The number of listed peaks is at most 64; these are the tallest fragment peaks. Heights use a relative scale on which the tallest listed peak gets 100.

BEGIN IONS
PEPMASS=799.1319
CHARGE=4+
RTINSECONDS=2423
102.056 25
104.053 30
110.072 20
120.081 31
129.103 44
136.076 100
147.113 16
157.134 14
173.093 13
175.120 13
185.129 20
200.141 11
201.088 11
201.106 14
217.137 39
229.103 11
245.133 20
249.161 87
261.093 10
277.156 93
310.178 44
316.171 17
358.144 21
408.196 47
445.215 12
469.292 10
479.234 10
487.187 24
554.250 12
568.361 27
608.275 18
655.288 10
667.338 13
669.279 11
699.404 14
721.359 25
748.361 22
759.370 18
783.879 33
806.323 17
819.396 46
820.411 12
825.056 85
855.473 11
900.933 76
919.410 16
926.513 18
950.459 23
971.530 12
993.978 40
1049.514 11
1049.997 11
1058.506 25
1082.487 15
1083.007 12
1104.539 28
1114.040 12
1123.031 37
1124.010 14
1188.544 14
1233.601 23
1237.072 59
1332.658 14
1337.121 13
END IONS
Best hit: LYMIAEPMEESVYAAYVEGKLHDEDYK
Certainty: firm, 99%
Mods: none
Precursor mass error: +9.8 ppm
Intensity explained: 84%
Bonds covered: 22 of 26
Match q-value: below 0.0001
Source protein: Elongation factor 2 (fusA, Q6LXI2)
Protein positions: 491-517
Species: Methanococcus maripaludis
Labelled peaks: 102.056 -> E immonium | 104.053 -> M immonium | 110.072 -> H immonium | 129.103 -> y1-H2O+ | 136.076 -> Y immonium | 147.113 -> y1+ | 157.134 -> int. IA-CO | 173.093 -> int. AE-CO | 185.129 -> int. IA | 201.088 -> int. AE | 201.106 -> int. PM-CO | 217.137 -> int. MI-CO | 229.103 -> int. PM | 245.133 -> int. MI | 249.161 -> a2+ | 261.093 -> int. ME | 277.156 -> b2+ | 310.178 -> y2+ | 316.171 -> int. MIA | 358.144 -> int. EPM | 408.196 -> b3+ | 445.215 -> int. MIAE | 479.234 -> int. YMIA | 487.187 -> int. EPME | 554.250 -> y4+ | 669.279 -> y5+ | 721.359 -> b6+ | 748.361 -> y12++ | 783.879 -> y13++ | 806.323 -> y6+ | 819.396 -> y14++ | 825.056 -> y21+++ | 900.933 -> y15++ | 919.410 -> y7+ | 950.459 -> y16++ | 993.978 -> y17++ | 1049.514 -> y18-H2O++ | 1049.997 -> y18-NH3++ | 1058.506 -> y18++ | 1104.539 -> y9+ | 1123.031 -> y19++ | 1188.544 -> y20++ | 1233.601 -> y10+ | 1237.072 -> y21++ | 1332.658 -> y11+ | 1337.121 -> y23++

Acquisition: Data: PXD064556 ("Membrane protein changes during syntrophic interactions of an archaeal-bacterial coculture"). Species listed for the study: Nitratidesulfovibrio vulgaris str. Hildenborough and Methanococcus maripaludis S2. Recorded for this sample: material: whole cells; medium: CCMA medium, anaerobic, 37 °C; time: stationary phase. Digest: trypsin. The mass spectrometer used was Orbitrap Exploris 480, with HCD as the fragmentation method.